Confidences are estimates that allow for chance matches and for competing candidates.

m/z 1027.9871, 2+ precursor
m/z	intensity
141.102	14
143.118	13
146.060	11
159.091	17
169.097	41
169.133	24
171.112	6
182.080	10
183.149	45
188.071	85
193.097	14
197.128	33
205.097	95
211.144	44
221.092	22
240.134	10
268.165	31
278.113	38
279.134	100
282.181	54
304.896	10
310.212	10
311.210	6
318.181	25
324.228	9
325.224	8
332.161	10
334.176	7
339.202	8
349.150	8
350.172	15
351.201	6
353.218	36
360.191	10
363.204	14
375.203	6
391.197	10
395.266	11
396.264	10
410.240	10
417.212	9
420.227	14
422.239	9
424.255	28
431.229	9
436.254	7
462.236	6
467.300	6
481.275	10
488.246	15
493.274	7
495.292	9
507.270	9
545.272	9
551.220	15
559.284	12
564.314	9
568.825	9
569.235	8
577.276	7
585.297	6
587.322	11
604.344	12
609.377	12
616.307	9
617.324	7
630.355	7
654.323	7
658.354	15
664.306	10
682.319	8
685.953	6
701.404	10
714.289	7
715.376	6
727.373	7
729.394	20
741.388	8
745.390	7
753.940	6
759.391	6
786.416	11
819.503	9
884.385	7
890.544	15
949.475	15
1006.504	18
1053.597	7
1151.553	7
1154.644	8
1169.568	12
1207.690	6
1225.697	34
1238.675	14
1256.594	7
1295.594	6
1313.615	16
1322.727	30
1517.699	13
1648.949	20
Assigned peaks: a(2) 141.10; imm(W) 159.09; b(2) 169.10; y(1) 205.10; b(3) 268.17; GYG internal 278.11; y(2) 318.18; LGY internal 334.18; YGAG internal 349.15; PVY internal 360.19; y(3) 375.20; VYGA internal 391.20; PVYG internal 417.21; b(4) 431.23; b(5) 488.25; PVYGAG internal 545.27; b(6) 559.28; b(7) 616.31; b(8) 729.39; b(9) 786.42; b(10) 949.48; b(11) 1006.50; b(12)-H2O 1151.55; b(12) 1169.57; b(13) 1256.59; b(14)-H2O 1295.59; b(14) 1313.62; b(16) 1517.70
Peptide call: APVYGAGLGYGYSGFGYGLW, confident
Modifications: none
Calculated monoisotopic mass: 2053.9574 Da
Matched intensity: 31%
Bonds covered: 17 of 19
Protein: Uncharacterized protein (HERILL_LOCUS4036, A0A7R8UHC3)
Residues: 49-68
Protein's organism: Hermetia illucens
Precursor neutral mass: 2053.960 Da
Order not shown by the fragments: A1-P2, F15-G16

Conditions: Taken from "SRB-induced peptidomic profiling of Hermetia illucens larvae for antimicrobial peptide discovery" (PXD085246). This one is from Hermetia illucens. Conditions of this sample: material: whole larvae; time: fifth-instar larvae, 24 h after challenge; treatment: untreated control; extract: 8 M urea lysate, ultrafiltration filtrate (peptides). The workflow contained no protease digestion step. Spectra from Q Exactive HF-X, fragmentation method HCD.